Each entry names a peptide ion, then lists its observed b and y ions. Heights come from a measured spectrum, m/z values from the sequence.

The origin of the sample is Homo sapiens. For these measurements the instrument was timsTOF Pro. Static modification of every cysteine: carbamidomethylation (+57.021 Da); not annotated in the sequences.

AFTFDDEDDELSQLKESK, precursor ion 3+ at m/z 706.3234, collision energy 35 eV
	234.145 : 77.0 "y2"
	363.187 : 79.6 "y3"
	491.282 : 66.4 "y4"
	710.844 : 92.9 "y12^2+"
	768.357 : 8.0 "y13^2+"
	819.457 : 89.4 "y7"
	825.871 : 49.6 "y14^2+"
	877.891 : 36.3 "b15^2+"
	899.405 : 63.7 "y15^2+"
	932.541 : 28.3 "y8"
	949.929 : 82.3 "y16^2+"
	1023.463 : 100.0 "y17^2+"
	1061.584 : 46.0 "y9"
	1291.638 : 51.3 "y11"

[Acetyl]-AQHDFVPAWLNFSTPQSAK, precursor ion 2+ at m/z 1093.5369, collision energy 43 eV
	494.199 : 67.0 "b4"
	530.293 : 62.4 "y5"
	631.341 : 27.1 "y6"
	641.268 : 89.4 "b5"
	718.373 : 85.9 "y7"
	740.336 : 25.9 "b6"
	865.441 : 42.4 "y8"
	1092.568 : 10.6 "y10"
	1094.505 : 91.7 "b9"
	1278.648 : 48.2 "y11"
	1446.738 : 100.0 "y13"

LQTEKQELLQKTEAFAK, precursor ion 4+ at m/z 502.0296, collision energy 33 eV
	565.298 : 100.0 "y5"
	600.335 : 72.4 "b5"
	666.346 : 66.7 "y6"
	794.441 : 78.2 "y7"
	922.499 : 86.2 "y8"
	970.520 : 68.9 "b8"
	1035.583 : 37.9 "y9"